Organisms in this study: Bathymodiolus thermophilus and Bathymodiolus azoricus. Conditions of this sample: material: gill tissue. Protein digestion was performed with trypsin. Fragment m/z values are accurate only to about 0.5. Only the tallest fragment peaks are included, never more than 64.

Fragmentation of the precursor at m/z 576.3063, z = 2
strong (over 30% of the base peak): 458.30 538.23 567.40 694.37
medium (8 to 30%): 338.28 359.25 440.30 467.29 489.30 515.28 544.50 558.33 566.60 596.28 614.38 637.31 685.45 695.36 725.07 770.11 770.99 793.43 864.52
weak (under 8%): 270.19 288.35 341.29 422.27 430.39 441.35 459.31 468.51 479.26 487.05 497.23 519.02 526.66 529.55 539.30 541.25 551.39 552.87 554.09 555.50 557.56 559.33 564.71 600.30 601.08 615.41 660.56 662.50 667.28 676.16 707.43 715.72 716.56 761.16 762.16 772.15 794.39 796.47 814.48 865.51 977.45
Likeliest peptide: SSIAVGVAEYR (99%)
PTMs: none; Formula: C50H82N14O17; Error: -0.2 ppm; Intensity explained: 71%; Bonds covered: 8 of 10; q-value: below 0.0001; Observed mass: 1150.598 Da; Order taken from the database: Y10-R11
Annotated peaks:
270.19 → b3-H2O
338.28 → y2
341.29 → b4-H2O
359.25 → b4
440.30 → b5-H2O
441.35 → b5-H2O iso1
458.30 → b5
459.31 → b5 iso1
467.29 → y3
489.30 → y9++
497.23 → b6-H2O
515.28 → b6
538.23 → y4
539.30 → y4 iso1
567.40 → precursor-H2O++
596.28 → b7-H2O
614.38 → b7
615.41 → b7 iso1
637.31 → y5
685.45 → b8
694.37 → y6
695.36 → y6 iso1
793.43 → y7
794.39 → y7 iso1
796.47 → b9-H2O
814.48 → b9
864.52 → y8
865.51 → y8 iso1